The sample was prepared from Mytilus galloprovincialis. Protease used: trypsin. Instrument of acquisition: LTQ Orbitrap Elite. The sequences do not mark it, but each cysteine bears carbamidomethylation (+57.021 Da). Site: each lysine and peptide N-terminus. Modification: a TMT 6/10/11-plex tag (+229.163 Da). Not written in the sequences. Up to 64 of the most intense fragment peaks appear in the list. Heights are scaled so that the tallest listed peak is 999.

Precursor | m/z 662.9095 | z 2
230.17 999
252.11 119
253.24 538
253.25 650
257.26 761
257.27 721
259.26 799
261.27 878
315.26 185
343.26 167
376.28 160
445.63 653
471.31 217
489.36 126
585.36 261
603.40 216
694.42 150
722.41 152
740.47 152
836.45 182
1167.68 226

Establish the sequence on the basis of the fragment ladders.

The precursor appears at m/z 662.9095 with charge 2+; its neutral mass is 1323.804 Da.

y series, read from the C-terminus, beginning at water plus a proton (19.018):
y1 376.28: +357.26 = K(+229.16)
y2 489.36: +113.08 = L/I
y3 603.40: +114.04 = N
y4 740.47: +137.07 = H
Last y ion to MH+: 584.34 = an unread stretch

Starting from a proton (1.007), the b series reads from the N-terminus:
b1 343.26: +342.25 = L/I with the terminal +229.16
b2 471.31: +128.05 = Q
b3 585.36: +114.05 = N
b4 722.41: +137.05 = H
b5 836.45: +114.04 = N
Mass difference, last b ion to MH+ minus H2O: 470.35 = tentatively K(+229.16) + L/I, order unknown

This spectrum was matched to LQNHNIK, which has a computed mass of 1323.803 Da. Telling L from I takes more than these masses.

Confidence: 99%
Marked peaks: 230.17 (intact tag); 315.26 (a1); 343.26 (b1); 376.28 (y1); 471.31 (b2); 489.36 (y2); 585.36 (b3); 603.40 (y3); 694.42 (a4); 722.41 (b4); 740.47 (y4); 836.45 (b5)